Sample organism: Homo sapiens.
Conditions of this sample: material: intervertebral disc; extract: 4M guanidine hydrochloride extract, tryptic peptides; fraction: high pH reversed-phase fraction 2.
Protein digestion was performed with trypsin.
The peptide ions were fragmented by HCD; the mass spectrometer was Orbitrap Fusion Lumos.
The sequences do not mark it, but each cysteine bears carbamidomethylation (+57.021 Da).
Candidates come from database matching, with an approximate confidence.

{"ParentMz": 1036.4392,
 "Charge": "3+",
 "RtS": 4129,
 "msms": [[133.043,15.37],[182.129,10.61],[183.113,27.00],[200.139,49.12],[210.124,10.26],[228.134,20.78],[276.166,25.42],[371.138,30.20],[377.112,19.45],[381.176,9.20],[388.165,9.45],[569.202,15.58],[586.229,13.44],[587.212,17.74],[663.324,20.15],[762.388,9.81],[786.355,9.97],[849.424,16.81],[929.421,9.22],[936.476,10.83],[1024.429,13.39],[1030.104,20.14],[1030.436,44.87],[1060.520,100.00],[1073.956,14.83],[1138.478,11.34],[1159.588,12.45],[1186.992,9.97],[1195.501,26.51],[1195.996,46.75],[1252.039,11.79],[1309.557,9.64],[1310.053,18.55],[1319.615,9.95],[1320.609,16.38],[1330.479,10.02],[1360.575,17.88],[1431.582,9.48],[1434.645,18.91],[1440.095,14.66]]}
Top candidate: QVCTDINECETGQHN(deam)CVPNSVCINTR as its M+1 isotope
How sure: highly likely
Modified residues: deamidation on N15; Protein match: Cartilage oligomeric matrix protein (COMP, P49747); Residues: 176-201; Neutral mass: 3106.296 Da (M+1 peak)
Fragment matches: {"133.043": "Imm-C(cam)", "200.139": "a2", "210.124": "b2-18", "228.134": "b2", "276.166": "y2", "371.138": "b3-17", "377.112": "internal CTD", "388.165": "b3", "586.229": "b5-18", "587.212": "b5-17", "663.324": "y5", "762.388": "y6", "786.355": "y13(2+)", "849.424": "y7", "929.421": "y16(2+)", "1030.104": "precursor-18(3+)", "1030.436": "precursor-17(3+)", "1060.520": "y9", "1073.956": "y18(2+)", "1138.478": "y19(2+)", "1159.588": "y10", "1186.992": "y20-17(2+)", "1195.501": "y20(2+)", "1195.996": "y20(2+) 13C", "1252.039": "y21(2+)", "1309.557": "y22(2+)", "1310.053": "y22(2+) 13C", "1319.615": "y11", "1320.609": "y11 13C", "1431.582": "y24-17(2+)", "1434.645": "y12", "1440.095": "y24(2+)"}